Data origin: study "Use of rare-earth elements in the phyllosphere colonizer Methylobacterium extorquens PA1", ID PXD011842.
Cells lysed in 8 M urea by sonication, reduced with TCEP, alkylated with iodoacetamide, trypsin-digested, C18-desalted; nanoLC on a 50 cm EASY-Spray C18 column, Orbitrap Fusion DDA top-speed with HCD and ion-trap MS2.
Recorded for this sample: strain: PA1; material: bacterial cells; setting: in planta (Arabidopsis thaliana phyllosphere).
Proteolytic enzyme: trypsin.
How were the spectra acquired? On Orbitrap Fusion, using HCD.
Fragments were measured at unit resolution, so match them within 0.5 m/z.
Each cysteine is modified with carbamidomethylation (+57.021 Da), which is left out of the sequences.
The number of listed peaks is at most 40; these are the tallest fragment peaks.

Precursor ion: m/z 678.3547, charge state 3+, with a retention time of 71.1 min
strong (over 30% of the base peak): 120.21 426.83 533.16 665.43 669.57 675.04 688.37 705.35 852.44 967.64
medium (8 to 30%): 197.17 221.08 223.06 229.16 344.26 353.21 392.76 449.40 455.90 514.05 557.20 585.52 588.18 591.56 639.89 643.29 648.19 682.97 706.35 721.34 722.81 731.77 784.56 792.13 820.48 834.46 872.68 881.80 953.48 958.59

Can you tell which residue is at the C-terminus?
Arginine [R].

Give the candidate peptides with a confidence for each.
1. VGDPVRPVFLTFGDGTEAR: very strong, 99%

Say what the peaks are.
- 705.35: y7
- 688.37: y7-NH3
- 533.16: y5
- 852.44: y8
- 426.83: y8^2
- 120.21: F immonium
- 967.64: y18^2 or b9
- 648.19: y6 or y12-H2O^2
- 953.48: y9
- 881.80: y16^2
- 229.16: y2-NH3
- 872.68: y16-H2O^2
- 591.56: b11^2
- 706.35: y7 isotope
- 721.34: b7
- 353.21: y7^2
- 820.48: b8
- 958.59: y18-H2O^2
- 588.18: y16^3
- 834.46: y8-H2O

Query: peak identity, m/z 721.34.
The ion b7 accounts for m/z 721.34: the first 7 residues (VGDPVRP), charge 1+.

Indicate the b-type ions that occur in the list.
b7, b8 and b11.

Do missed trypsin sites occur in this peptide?
Missed cleavages: none.